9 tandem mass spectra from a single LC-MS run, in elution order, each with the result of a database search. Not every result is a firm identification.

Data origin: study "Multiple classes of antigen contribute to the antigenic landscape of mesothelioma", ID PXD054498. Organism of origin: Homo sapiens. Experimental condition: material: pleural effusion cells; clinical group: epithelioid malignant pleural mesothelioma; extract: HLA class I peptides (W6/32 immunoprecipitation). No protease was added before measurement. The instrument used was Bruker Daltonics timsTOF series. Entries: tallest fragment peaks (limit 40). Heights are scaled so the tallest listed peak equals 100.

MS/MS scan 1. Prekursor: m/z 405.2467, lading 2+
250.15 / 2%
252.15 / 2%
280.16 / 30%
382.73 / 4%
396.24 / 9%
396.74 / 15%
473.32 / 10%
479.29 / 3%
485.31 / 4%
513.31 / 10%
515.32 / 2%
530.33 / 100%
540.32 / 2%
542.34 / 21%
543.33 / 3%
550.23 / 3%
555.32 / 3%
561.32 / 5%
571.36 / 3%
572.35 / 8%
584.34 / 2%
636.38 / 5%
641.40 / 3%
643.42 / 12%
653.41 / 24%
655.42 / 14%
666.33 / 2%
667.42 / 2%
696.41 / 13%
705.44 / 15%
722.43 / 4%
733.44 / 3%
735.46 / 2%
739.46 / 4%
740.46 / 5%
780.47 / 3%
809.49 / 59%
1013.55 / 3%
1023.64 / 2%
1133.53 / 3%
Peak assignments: nothing assigned
Potential peptides: unknown
Precursor neutral mass: 808.479 Da

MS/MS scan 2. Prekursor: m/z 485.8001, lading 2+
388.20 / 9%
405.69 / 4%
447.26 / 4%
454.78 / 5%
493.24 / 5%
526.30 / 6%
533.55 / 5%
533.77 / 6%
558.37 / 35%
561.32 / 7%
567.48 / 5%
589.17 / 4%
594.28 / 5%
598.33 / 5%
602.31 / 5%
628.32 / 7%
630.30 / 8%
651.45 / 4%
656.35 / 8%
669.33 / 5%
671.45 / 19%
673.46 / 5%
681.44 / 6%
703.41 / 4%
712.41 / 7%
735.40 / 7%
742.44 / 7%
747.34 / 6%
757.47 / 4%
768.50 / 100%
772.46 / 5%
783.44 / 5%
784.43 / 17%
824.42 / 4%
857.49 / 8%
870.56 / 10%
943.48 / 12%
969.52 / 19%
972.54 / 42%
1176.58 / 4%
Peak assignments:
y5 558.37
y6 +I 671.45
y8 +AD 857.49
b7 768.50
Potential peptides:
#1 LADIKARAL (about even, 60%)
#2 something else (about even, 40%)
Precursor neutral mass: 969.586 Da

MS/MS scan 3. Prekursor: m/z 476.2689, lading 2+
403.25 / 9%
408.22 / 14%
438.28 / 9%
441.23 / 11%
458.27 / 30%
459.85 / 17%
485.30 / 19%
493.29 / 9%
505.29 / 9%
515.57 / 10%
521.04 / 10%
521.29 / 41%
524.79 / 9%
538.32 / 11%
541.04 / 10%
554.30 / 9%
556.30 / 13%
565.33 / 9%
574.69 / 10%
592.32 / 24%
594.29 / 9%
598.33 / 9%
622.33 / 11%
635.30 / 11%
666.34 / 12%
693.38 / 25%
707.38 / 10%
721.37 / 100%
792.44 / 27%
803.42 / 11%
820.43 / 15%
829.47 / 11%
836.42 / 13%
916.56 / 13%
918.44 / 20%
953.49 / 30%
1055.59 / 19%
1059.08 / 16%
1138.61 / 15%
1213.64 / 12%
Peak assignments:
b4 521.29
b5 +A 592.32
b6 +E 721.37
b7 +V 820.43
a6 693.38
a7 792.44
Potential peptides:
#1 NRHLAEVL (highly likely, 95%)
PTMs: none
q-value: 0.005
Precursor neutral mass: 950.523 Da

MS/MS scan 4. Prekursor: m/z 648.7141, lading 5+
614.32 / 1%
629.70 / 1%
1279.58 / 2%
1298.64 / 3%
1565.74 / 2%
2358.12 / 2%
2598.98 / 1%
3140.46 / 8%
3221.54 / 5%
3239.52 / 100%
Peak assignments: nothing assigned
Potential peptides: unidentified
Precursor neutral mass: 3238.534 Da

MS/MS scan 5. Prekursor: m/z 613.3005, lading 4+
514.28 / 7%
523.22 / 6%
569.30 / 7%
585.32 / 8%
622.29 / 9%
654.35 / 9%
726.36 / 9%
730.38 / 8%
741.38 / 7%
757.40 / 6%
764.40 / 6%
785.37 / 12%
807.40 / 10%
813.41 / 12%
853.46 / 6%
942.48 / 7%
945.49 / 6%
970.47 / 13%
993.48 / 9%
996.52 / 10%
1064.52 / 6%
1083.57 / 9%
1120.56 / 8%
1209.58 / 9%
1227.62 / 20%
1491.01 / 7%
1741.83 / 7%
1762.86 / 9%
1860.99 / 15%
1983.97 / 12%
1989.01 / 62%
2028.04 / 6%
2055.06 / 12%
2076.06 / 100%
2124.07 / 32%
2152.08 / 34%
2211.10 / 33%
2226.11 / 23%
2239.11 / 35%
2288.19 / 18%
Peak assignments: nothing assigned
Potential peptides: not identified
Precursor neutral mass: 2449.173 Da

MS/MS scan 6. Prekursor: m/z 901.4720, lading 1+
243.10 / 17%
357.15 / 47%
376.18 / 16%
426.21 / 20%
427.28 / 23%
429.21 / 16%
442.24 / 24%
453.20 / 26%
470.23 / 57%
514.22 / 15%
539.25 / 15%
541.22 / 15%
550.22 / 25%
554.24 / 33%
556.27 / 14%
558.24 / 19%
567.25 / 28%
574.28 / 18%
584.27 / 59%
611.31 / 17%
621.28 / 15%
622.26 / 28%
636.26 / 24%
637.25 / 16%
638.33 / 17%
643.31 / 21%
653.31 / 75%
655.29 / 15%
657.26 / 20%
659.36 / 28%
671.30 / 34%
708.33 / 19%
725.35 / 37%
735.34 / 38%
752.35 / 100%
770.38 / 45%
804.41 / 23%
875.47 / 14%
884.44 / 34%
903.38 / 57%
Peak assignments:
y6 659.36
b2 +NQ 243.10
b4 +NL 470.23
b5 +N 584.27
b6 +S 671.30
b7 +V 770.38
b4-NH3 453.20
b5-NH3 567.25
b7-H2O 752.35
a4 442.24
a6 643.31
precursor-NH3 884.44
Potential peptides:
#1 NQNLNSVL (highly likely, 95%)
PTMs: none
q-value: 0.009
Precursor neutral mass: 900.465 Da

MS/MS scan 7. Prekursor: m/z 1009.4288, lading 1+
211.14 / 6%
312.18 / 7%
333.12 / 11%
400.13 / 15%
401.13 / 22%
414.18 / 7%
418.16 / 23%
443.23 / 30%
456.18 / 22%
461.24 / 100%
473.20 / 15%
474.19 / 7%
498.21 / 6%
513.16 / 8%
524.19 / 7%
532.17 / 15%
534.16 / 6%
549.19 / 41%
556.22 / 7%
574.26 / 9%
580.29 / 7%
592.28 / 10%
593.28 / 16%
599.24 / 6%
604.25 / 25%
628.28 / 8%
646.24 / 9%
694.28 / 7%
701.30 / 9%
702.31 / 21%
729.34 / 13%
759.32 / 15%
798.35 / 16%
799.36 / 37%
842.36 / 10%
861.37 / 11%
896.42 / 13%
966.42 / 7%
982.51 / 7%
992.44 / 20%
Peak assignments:
y4 461.24
y5 +M 592.28
b5 549.19
b6 +P 646.24
b7 +L 759.32
y4-H2O 443.23
y5-H2O 574.26
b5-NH3 532.17
b8-H2O 842.36
PL internal 211.14
PLT internal 312.18
SNM internal 333.12
Potential peptides:
#1 SESNMPLTM (highly likely, 95%)
PTMs: none
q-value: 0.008
Precursor neutral mass: 1008.422 Da

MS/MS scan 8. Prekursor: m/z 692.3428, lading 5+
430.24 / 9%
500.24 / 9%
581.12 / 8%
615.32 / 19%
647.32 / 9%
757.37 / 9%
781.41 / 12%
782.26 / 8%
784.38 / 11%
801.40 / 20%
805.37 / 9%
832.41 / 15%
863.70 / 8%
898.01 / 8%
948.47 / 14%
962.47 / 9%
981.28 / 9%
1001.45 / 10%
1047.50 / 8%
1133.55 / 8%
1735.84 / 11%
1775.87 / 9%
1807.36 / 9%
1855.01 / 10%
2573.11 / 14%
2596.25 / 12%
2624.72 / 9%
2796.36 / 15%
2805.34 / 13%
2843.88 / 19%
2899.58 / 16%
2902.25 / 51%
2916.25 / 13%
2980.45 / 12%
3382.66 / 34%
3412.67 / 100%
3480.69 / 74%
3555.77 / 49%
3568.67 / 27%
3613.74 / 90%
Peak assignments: nothing assigned
Potential peptides: no reliable match
Precursor neutral mass: 3456.678 Da

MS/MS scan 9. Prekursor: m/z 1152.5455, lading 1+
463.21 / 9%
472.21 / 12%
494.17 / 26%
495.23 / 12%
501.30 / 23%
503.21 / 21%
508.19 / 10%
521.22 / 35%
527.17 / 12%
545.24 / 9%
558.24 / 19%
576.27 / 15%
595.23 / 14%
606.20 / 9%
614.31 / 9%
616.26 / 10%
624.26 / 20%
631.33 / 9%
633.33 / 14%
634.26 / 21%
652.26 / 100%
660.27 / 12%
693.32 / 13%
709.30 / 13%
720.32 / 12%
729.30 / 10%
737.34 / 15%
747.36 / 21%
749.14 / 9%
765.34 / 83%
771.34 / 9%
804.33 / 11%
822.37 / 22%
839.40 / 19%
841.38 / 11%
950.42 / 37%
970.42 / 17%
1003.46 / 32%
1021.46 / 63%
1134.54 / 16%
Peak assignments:
y5 501.30
y7 +DM 747.36
b4 521.22
b5 +M 652.26
b6 +I 765.34
b7 +G 822.37
b8 +Q 950.42
b9 +A 1021.46
b5-H2O 634.26
b7-H2O 804.33
b9-H2O 1003.46
a5 624.26
a6 737.34
precursor-H2O 1134.54
Potential peptides:
#1 EIYDMIGQAI (highly likely, 95%)
PTMs: none
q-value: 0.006
Precursor neutral mass: 1151.538 Da